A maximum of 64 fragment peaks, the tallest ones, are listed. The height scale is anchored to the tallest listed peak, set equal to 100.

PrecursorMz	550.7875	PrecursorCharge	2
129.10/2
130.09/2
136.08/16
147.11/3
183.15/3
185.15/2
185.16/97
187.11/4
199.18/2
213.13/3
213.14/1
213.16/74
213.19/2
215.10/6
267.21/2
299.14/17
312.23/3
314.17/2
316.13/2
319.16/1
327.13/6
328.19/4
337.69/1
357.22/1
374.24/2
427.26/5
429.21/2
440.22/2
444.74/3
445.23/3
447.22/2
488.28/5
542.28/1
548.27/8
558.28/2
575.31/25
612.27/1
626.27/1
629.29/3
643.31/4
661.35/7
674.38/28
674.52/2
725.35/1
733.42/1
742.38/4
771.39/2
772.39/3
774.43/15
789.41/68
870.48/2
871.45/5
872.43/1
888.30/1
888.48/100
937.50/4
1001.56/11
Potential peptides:
  YYLLTGAGDK | probable
Theoretical neutral mass: 1099.5550 Da
Precursor error: +5.0 ppm
Explained intensity: 15%
Bond coverage: 7 of 9
Neutral mass: 1099.560 Da
Labelled peaks: 129.10 [y1-H2O], 130.09 [y1-NH3], 136.08 [immonium Y], 147.11 [y1], 299.14 [a2], 319.16 [y3], 327.13 [b2], 429.21 [y5-H2O], 440.22 [b3], 447.22 [y5], 548.27 [y6], 661.35 [y7], 774.43 [y8], 937.50 [y9]

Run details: The sample was prepared from Scophthalmus maximus. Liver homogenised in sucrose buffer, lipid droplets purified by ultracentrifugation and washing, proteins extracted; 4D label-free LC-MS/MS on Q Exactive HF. Experimental condition: material: liver lipid droplets; time: 48 hours post-injection; treatment: PBS injection (control). Peptides were produced with trypsin as the protease. Fragmentation: HCD; instrument: Q Exactive HF.